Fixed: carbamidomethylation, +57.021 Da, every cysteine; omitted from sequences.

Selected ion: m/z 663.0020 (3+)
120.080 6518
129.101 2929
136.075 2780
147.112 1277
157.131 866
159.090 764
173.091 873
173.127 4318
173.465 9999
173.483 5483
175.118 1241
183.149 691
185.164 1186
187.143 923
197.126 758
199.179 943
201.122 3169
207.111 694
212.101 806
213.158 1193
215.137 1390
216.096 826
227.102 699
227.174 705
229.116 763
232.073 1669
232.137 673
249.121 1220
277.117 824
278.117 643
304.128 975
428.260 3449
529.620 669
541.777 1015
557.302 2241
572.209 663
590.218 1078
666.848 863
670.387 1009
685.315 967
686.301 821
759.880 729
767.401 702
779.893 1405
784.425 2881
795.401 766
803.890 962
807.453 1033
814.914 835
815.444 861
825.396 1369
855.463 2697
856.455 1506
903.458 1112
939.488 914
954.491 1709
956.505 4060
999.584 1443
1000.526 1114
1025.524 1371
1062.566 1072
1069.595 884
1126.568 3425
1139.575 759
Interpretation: ACADATLSQITANIEPVGR - secure, 99%
Elemental formula: C82H139N25O30S; Calculated monoisotopic mass: 1985.9840 Da; Error: +0.1 ppm; Bonds covered: 11 of 18; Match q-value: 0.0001; From protein: Guanine nucleotide-binding protein G(I)/G(S)/G(T) subunit beta-1 (H4Q32_006715, A0ABQ8MFW6); Protein positions: 24-42; Organism: Labeo rohita; Measured neutral mass: 1985.984 Da; Order not shown by the fragments: A1-C2, A3-T6, L7-Q9, P16-V17
Marked peaks: 175.118 y1 | 232.137 y2 | 428.260 y4 | 557.302 y5 | 670.387 y6 | 784.425 y7 | 855.463 y8 | 956.505 y9 | 1069.595 y10 | 232.073 b2 | 590.218 b6 | 767.401 y7-NH3 | 939.488 y9-NH3 | 572.209 b6-H2O

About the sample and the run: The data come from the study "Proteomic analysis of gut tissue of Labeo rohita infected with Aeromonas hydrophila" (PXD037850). The sample was obtained from Labeo rohita. SDS lysis, FASP trypsin digestion, C18 tip cleanup; 1 ug peptides on Easy-nLC 1200 with Orbitrap Fusion, 120 min gradient, DDA, label-free quantification. Conditions of this sample: material: intestine tissue; treatment: vehicle (PBS injection); time: 48 hours post infection. Peptides were generated by digestion with trypsin. Measured on Orbitrap Fusion (HCD).